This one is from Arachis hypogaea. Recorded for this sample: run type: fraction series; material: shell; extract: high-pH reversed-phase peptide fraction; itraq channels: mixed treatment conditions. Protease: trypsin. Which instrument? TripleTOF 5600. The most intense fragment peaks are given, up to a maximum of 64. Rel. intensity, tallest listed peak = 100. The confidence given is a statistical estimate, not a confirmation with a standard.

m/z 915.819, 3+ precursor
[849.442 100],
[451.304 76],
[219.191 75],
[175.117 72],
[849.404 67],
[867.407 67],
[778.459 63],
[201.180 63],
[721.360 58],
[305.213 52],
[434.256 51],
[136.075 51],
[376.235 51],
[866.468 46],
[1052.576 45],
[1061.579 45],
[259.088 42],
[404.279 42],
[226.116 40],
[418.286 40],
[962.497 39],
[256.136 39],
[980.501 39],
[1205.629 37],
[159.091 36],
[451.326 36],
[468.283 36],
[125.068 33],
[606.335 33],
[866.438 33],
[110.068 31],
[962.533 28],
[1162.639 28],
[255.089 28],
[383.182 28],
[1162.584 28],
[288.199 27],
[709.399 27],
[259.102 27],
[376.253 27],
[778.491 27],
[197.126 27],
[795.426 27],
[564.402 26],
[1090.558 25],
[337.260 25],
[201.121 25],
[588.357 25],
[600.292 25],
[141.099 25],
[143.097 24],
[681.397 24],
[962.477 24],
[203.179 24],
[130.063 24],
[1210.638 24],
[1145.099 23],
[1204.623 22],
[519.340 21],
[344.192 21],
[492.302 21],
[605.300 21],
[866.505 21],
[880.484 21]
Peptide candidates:
  [iTRAQ8plex]-ATEDQLVTPWTFSVASGYSLLR [99%]
Chemical formula: C118[13C]7H193N30[15N]O38
Precursor neutral mass: 2744.435 Da
Fragment annotation: immonium Y = 136.075; immonium W = 159.091; y1 = 175.117; y2 = 288.199; whole tag = 305.213; b1 = 376.253; b3 = 606.335; b4 = 721.360; y7 = 795.426; b5 = 849.442; y8 = 866.468; b6 = 962.497; y10 = 1052.576; b7 = 1061.579; b8 = 1162.639